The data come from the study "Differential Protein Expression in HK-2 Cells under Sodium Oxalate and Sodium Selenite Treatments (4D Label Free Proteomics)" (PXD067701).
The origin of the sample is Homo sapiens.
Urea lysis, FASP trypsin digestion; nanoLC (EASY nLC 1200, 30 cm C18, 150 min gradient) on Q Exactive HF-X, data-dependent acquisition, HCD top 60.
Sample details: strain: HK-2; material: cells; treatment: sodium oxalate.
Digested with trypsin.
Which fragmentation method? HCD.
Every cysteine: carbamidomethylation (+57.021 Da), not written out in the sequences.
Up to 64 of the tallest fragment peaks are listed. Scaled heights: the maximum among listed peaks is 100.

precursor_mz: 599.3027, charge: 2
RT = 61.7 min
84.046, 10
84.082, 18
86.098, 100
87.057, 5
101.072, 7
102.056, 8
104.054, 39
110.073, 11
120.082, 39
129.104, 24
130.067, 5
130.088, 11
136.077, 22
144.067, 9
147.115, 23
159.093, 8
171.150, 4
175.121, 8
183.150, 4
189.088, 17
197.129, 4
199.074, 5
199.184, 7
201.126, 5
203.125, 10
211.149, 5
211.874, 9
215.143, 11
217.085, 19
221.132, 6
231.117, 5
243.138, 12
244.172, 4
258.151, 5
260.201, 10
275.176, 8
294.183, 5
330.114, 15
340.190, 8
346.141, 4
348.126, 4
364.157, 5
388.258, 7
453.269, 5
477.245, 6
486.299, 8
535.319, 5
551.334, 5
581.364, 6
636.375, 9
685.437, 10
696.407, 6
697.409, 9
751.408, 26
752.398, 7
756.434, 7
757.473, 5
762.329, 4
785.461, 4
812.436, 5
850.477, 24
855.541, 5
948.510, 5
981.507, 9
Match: DTMVDTFLQK [0.99]
PTMs: none; Elemental formula: C52H84N12O18S; Precursor mass error: +13.5 ppm; Intensity explained: 63%; Bonds covered: 8 of 9; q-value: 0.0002; Species: Homo sapiens; Precursor neutral mass: 1196.591 Da; Cleavage: one end was not made by the enzyme; Order not fixed by the main ion series: D1-T2
Annotated peaks: 147.115 -> y1 +K, 275.176 -> y2 +Q, 388.258 -> y3 +L, 535.319 -> y4 +F, 636.375 -> y5 +T, 751.408 -> y6 +D, 850.477 -> y7 +V, 981.507 -> y8 +M, 217.085 -> b2 +DT, 348.126 -> b3 +M, 129.104 -> y1-18, 130.088 -> y1-17, 258.151 -> y2-17, 199.074 -> b2-18, 330.114 -> b3-18, 189.088 -> a2, 203.125 -> internal MV-28, 231.117 -> internal MV, 346.141 -> internal DTF-18, 364.157 -> internal DTF, 84.046 -> Imm-Q-17, 84.082 -> Imm-K-17, 86.098 -> Imm-L/I, 101.072 -> Imm-Q, 104.054 -> Imm-M, 120.082 -> Imm-F